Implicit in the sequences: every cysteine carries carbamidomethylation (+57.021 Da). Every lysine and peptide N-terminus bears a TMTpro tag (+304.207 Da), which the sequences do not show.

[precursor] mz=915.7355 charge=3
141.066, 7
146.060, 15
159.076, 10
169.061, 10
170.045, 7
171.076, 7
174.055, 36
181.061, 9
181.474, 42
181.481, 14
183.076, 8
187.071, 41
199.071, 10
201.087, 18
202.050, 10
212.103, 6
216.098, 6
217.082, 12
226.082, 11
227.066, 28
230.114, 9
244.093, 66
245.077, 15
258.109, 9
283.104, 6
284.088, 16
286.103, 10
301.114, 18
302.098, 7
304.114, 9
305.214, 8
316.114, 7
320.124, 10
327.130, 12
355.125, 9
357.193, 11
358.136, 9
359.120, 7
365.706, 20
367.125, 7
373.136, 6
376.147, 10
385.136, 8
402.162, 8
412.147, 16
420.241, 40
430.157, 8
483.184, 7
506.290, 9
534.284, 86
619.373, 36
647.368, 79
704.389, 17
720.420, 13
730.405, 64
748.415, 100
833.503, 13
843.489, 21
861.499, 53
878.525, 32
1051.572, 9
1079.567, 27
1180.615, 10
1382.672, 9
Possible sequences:
#1 DNLTLW[Dioxidation]TSDTQGDEAEAGEGGEN, tentative, 40%
Measured neutral mass: 2744.185 Da
Peak labels: 159.076 is GE-CO internal; 169.061 is GE-H2O internal; 183.076 is EA-H2O internal; 187.071 is GE internal; 199.071 is DT-H2O internal; 201.087 is EA internal; 212.103 is TQ-H2O internal; 217.082 is DT internal; 230.114 is TQ internal; 244.093 is y2-H2O+; 245.077 is y2-NH3+; 258.109 is EAG internal; 286.103 is TSD-H2O internal; 301.114 is y3-H2O+; 302.098 is y3-NH3+; 304.114 is TSD internal; 305.214 is tag ion; 316.114 is DEA internal; 320.124 is W[Dioxidation]T internal; 358.136 is y4-H2O+; 359.120 is y4-NH3+; 373.136 is GDEA internal; 376.147 is y4+; 402.162 is DTQG internal; 420.241 is b1+; 430.157 is QGDE internal; 506.290 is a2+; 534.284 is b2+; 619.373 is a3+; 647.368 is b3+; 720.420 is a4+; 730.405 is b4-H2O+; 748.415 is b4+; 833.503 is a5+; 843.489 is b5-H2O+; 861.499 is b5+; 1051.572 is a6+; 1079.567 is b6+; 1180.615 is b7+; 1382.672 is b9+

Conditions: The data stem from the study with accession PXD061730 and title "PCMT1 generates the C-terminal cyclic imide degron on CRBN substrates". Species listed for the study: Homo sapiens and Mus musculus. The proteins were cleaved with trypsin. The spectra come from Orbitrap Eclipse, and fragmentation was by HCD.